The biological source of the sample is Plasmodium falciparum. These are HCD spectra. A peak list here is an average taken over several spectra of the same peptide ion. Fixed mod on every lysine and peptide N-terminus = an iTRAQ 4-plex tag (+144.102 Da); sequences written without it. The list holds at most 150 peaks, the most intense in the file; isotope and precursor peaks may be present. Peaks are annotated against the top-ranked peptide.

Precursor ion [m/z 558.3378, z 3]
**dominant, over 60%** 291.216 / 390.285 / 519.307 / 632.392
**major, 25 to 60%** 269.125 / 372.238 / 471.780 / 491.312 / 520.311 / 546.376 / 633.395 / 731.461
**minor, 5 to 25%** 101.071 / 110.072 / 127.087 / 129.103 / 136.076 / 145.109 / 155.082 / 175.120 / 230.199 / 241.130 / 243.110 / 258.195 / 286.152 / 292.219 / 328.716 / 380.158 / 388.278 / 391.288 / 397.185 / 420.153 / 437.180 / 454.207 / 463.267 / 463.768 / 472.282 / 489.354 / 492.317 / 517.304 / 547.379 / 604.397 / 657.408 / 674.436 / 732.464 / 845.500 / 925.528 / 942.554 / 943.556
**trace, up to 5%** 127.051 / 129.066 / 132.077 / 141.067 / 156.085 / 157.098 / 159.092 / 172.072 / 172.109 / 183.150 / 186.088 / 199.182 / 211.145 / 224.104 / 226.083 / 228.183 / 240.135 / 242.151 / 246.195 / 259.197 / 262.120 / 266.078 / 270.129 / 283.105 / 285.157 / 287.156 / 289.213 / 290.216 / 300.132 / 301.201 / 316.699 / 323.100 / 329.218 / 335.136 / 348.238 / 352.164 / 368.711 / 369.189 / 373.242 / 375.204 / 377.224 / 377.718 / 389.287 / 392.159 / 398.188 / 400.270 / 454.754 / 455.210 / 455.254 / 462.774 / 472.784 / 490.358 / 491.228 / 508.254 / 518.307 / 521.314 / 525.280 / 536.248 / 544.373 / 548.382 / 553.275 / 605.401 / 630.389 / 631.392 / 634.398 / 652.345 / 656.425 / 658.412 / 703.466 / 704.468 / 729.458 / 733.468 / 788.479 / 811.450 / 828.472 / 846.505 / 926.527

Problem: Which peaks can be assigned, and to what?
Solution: 291.22 (y1); 390.29 (y2); 489.35 (y3); 546.38 (y4); 674.44 (y5); 788.48 (y6); 845.50 (y7); 942.55 (y8); 471.78 (y8++); 258.20 (b1); 372.24 (b2); 519.31 (b3); 632.39 (b4); 731.46 (b5); 657.41 (y5-NH3); 828.47 (y7-NH3); 925.53 (y8-NH3); 463.27 (y8-NH3++); 230.20 (a1); 491.31 (a3); 604.40 (a4); 703.47 (a5); 127.09 (internal PG-CO); 129.10 (internal GV-CO); 155.08 (internal PG); 157.10 (internal GV); 172.07 (internal GN); 186.09 (internal QG); 243.11 (internal NQ); 262.12 (internal NF); 269.13 (internal PGN); 285.16 (internal QGV); 300.13 (internal GNQ); 375.20 (internal NFL); 397.19 (internal PGNQ); 454.21 (internal PGNQG); 553.28 (internal PGNQGV); 101.07 (immonium Q); 145.11 (tag ion); 156.09 (internal PG M+1); 259.20 (b1 M+1); 270.13 (internal PGN M+1); 292.22 (y1 M+1); 373.24 (b2 M+1); 391.29 (y2 M+1); 398.19 (internal PGNQ M+1); 455.21 (internal PGNQG M+1); 463.77 (y8-NH3++ M+1); 472.28 (y8++ M+1); 472.78 (y8++ M+2); 490.36 (y3 M+1); 492.32 (a3 M+1); 520.31 (b3 M+1); 521.31 (b3 M+2); 547.38 (y4 M+1); 548.38 (y4 M+2); 605.40 (a4 M+1); 633.40 (b4 M+1); 634.40 (b4 M+2); 658.41 (y5-NH3 M+1); 704.47 (a5 M+1); 732.46 (b5 M+1); 733.47 (b5 M+2); 846.51 (y7 M+1); 926.53 (y8-NH3 M+1); 943.56 (y8 M+1)

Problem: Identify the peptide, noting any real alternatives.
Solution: {"INFLVPGNQGVVK": "99%"}

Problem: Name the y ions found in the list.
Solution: y1, y2, y3, y4, y5, y6, y7 and y8.

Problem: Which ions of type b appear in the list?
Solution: b1, b2, b3, b4 and b5.